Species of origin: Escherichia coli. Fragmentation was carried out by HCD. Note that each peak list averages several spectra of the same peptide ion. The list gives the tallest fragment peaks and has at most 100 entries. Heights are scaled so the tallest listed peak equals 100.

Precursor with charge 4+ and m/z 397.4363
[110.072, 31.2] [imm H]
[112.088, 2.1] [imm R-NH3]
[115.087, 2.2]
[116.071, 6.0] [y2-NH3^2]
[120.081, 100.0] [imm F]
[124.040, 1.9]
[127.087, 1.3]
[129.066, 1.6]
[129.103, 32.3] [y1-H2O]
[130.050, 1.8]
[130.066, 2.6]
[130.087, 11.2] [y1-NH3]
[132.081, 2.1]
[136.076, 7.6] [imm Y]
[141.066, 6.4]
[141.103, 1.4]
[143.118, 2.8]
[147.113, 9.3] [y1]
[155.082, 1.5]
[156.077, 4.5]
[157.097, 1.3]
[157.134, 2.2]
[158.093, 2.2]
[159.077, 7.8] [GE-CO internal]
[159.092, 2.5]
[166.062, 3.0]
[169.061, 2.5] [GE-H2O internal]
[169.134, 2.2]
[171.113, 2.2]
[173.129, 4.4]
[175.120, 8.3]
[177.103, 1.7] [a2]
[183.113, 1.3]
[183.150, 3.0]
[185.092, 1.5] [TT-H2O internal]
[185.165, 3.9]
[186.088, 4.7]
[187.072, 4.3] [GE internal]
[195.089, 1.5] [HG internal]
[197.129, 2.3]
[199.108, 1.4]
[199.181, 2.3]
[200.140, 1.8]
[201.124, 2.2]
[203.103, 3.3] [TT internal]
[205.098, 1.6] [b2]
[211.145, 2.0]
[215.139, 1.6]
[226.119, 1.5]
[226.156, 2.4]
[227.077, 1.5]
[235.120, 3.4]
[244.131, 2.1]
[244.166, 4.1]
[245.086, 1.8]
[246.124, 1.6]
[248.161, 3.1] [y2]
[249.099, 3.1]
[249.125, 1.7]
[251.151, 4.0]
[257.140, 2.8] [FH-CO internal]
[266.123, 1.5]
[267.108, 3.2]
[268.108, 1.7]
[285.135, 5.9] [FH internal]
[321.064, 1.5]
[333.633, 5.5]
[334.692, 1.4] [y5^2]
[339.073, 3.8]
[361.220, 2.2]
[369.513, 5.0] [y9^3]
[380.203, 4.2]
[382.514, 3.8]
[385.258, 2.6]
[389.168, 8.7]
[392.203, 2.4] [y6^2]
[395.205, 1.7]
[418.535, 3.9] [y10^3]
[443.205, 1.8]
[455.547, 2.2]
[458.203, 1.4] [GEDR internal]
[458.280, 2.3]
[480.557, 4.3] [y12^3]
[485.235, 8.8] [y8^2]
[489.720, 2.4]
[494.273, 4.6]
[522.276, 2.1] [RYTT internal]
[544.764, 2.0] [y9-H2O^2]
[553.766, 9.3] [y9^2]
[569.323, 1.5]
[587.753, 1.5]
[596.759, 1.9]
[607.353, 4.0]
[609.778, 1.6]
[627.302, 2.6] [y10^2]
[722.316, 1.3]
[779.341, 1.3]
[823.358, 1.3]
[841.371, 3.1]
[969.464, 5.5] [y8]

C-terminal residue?
Lysine (K).

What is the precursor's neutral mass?
Multiplying (m/z − 1.00728) by 4 gives a neutral mass of 1585.716 Da.

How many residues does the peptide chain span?
The peptide has 13 residues.

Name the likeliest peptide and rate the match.
* FGEFHGEDRYTTK [high, 99%]

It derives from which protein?
dTDP-4-amino-4,6-dideoxygalactose transaminase (wecE, P27833), residues 333 to 345.